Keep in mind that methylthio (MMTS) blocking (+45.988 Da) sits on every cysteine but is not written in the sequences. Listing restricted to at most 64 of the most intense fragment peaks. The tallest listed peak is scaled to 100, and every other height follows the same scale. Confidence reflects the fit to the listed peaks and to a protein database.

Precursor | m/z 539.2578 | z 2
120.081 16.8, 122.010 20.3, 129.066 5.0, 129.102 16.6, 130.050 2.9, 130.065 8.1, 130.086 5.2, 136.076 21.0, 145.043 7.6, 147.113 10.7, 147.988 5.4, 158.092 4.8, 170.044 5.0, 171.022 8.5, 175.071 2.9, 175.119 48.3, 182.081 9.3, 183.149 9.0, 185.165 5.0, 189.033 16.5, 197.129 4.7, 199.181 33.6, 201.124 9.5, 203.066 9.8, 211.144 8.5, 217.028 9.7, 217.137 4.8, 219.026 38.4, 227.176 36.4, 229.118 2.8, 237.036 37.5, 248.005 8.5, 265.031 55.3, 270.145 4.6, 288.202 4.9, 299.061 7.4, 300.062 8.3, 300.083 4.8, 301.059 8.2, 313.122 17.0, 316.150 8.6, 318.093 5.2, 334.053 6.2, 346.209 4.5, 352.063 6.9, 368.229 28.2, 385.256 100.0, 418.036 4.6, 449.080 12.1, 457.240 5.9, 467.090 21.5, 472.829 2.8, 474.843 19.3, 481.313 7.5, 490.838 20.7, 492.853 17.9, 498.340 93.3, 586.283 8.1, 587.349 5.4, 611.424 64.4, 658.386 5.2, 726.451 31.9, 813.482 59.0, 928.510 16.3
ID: CDSDILPLR
Probability correct: 0.99
Modifications: only the fixed ones; Calculated mass: 1076.4995 Da; Intensity explained: 68%; Bonds covered: 8 of 8; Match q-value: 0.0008; Species: Homo sapiens; Order not shown by the fragments: none
Identified fragments: 175.119 -> y1 | 288.202 -> y2 | 385.256 -> y3 | 498.340 -> y4 | 611.424 -> y5 | 726.451 -> y6 | 813.482 -> y7 | 928.510 -> y8 | 265.031 -> b2 | 352.063 -> b3 | 467.090 -> b4 | 158.092 -> y1-17 | 368.229 -> y3-17 | 481.313 -> y4-17 | 334.053 -> b3-18 | 449.080 -> b4-18 | 122.010 -> a1 | 237.036 -> a2 | 175.071 -> internal DS-28 | 183.149 -> internal LP-28 | 199.181 -> internal IL-28 | 201.124 -> internal DI-28 | 203.066 -> internal DS | 211.144 -> internal LP | 227.176 -> internal IL | 229.118 -> internal DI | 300.083 -> internal DSD-18 | 316.150 -> internal SDI | 318.093 -> internal DSD

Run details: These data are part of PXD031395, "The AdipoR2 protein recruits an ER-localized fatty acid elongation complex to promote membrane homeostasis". The study covers Caenorhabditis elegans and Homo sapiens. Sample conditions: strain: HEK293; material: cells; extract: anti-HA immunoprecipitate; method: Q Exactive HF, HCD. Protease: trypsin. The method of fragmentation was HCD.